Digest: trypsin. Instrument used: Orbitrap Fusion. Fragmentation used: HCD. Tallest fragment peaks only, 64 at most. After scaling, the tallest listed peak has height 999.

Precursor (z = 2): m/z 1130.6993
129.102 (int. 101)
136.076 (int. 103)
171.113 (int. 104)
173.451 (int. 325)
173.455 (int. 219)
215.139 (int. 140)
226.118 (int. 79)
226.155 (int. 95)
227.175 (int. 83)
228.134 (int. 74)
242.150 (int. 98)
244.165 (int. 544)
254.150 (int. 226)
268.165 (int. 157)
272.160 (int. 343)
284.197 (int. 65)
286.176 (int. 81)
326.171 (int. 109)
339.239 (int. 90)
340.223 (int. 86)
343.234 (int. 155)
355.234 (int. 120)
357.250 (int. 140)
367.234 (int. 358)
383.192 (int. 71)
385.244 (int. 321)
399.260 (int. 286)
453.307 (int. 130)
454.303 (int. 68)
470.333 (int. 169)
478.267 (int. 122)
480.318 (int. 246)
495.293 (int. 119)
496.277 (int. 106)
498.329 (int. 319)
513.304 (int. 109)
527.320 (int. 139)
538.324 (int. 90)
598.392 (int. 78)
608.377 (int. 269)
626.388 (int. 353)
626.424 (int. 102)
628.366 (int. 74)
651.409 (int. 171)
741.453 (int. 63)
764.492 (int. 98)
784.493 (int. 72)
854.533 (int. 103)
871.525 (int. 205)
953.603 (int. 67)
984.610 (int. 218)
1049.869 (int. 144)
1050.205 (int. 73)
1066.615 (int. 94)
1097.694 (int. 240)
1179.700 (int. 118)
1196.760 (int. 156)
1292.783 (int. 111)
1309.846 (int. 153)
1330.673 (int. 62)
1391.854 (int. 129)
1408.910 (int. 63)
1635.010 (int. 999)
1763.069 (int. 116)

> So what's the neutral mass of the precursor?
With 1.00728 as the proton mass, (m/z − 1.00728) × 2 = 2259.384 Da.

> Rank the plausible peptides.
VATLLQPEVLVLLSSAGILVPK
Estimated confidence: 0.99

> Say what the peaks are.
244.165: y(2) +PK, 343.234: y(3) +V, 626.424: y(6) +GIL, 784.493: y(8) +SA, 871.525: y(9) +S, 984.610: y(10) +L, 1097.694: y(11) +L, 1196.760: y(12) +V, 1309.846: y(13) +L, 1408.910: y(14) +V, 1635.010: y(16) +PE, 1763.069: y(17) +Q, 171.113: b(2) +VA, 272.160: b(3) +T, 385.244: b(4) +L, 498.329: b(5) +L, 626.388: b(6) +Q, 129.102: y(1)-H2O, 226.155: y(2)-H2O, 254.150: b(3)-H2O, 367.234: b(4)-H2O, 480.318: b(5)-H2O, 608.377: b(6)-H2O, 357.250: a(4), 470.333: a(5), 598.392: a(6), 215.139: int. TL, 226.118: int. QP, 227.175: int. LL, 242.150: int. LQ, 268.165: int. ATL-H2O, 284.197: int. GIL, 286.176: int. ATL, 326.171: int. PEV, 355.234: int. LLQ, 399.260: int. ATLL, 538.324: int. PEVLV, 651.409: int. PEVLVL

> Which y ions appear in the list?
y2, y3, y6, y8, y9, y10, y11, y12, y13, y14, y16 and y17.

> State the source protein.
Hydrolase (SMUL_1480, A0AA86AL05, Sulfurospirillum multivorans), residues 103 to 124.

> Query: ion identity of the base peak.
mz=1635.010; ion=y(16); description=the last 16 residues (PEVLVLLSSAGILVPK), charge 1+

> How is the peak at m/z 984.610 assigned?
The signal at m/z 984.610 is annotated y(10): the last 10 residues (LSSAGILVPK), charge 1+.